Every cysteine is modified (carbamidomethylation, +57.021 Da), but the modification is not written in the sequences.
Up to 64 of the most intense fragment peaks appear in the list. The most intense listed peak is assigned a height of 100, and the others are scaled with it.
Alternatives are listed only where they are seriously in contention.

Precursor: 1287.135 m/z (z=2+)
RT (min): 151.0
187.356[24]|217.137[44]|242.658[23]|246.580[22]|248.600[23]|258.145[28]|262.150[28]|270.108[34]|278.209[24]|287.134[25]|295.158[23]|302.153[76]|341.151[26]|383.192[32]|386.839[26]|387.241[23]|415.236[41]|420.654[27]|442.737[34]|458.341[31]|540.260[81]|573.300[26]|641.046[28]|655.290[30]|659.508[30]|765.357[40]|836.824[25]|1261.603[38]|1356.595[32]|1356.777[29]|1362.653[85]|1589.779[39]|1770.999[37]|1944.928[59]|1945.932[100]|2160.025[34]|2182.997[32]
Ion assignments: 262.150 is y_2, 540.260 is y_4, 655.290 is y_5, 1261.603 is y_10, 1362.653 is y_11, 1589.779 is y_14, 1944.928 is y_18, 302.153 is b_3, 415.236 is b_4, 217.137 is a_2, 387.241 is a_4, 1945.932 is y_18 M+1
Proposed peptide: IMGIVDPNGSGAVTFQAFIDFMSR, good
Mods: none; Formula: C115H177N29O34S2; Calculated mass: 2572.2454 Da; Matched intensity: 47%; Bond coverage: 9 of 23; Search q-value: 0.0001; Order not shown by the fragments: I1-G3, V5-D6, P7-S10, G11-V13, F15-I19, F21-M22, S23-R24

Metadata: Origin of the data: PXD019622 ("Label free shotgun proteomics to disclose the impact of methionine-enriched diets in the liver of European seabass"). In terms of species, the sample is from Dicentrarchus labrax. The sample: material: liver; time: 85 days of feeding. The digesting enzyme was trypsin. Spectrometer: Q Exactive.